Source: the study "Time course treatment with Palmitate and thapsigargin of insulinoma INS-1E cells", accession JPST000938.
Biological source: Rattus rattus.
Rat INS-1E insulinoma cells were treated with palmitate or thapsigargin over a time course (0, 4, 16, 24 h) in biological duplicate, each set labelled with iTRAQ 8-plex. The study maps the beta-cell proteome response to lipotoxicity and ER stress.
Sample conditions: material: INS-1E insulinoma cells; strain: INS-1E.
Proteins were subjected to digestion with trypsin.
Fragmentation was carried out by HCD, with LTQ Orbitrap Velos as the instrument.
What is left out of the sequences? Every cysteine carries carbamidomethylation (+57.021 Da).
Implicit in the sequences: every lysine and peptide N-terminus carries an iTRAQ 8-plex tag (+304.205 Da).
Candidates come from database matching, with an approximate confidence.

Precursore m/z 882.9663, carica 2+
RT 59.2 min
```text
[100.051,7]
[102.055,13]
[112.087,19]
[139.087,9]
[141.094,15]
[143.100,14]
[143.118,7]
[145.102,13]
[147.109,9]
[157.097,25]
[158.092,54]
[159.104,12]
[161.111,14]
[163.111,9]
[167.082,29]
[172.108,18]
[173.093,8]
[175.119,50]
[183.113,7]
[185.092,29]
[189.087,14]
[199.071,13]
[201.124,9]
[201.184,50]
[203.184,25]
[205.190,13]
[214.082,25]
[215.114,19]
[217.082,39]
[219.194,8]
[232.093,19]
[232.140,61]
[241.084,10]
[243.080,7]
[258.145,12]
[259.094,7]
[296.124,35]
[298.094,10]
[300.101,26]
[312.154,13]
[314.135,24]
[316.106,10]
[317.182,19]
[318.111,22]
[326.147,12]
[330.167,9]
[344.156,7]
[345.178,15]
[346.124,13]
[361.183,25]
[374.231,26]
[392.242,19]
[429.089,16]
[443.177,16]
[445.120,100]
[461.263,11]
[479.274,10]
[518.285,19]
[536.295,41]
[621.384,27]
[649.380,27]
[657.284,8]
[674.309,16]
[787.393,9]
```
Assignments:
175.12 → y1
232.14 → y2
361.18 → y3
674.31 → y6
787.39 → y7
392.24 → b1
479.27 → b2
536.30 → b3
649.38 → b4
158.09 → y1-NH3
215.11 → y2-NH3
344.16 → y3-NH3
657.28 → y6-NH3
461.26 → b2-H2O
518.29 → b3-H2O
621.38 → a4
258.15 → internal SGL
296.12 → internal PSE-H2O
312.15 → internal ISE-H2O
314.14 → internal PSE
330.17 → internal ISE
346.12 → internal SEE
443.18 → internal PSEE
102.06 → imm E
112.09 → imm R-NH3
Peptide call: SSGLISELPSEEGR
How sure: very high, 99%
Also possible: none close
Modifications: only the fixed ones | Elemental formula: C67[13C]7H125N20[15N]O28 | Explained intensity: 44% | Bonds covered: 9 of 13 | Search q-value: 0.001 | Stretches of unproven order: I5-E7, P9-E11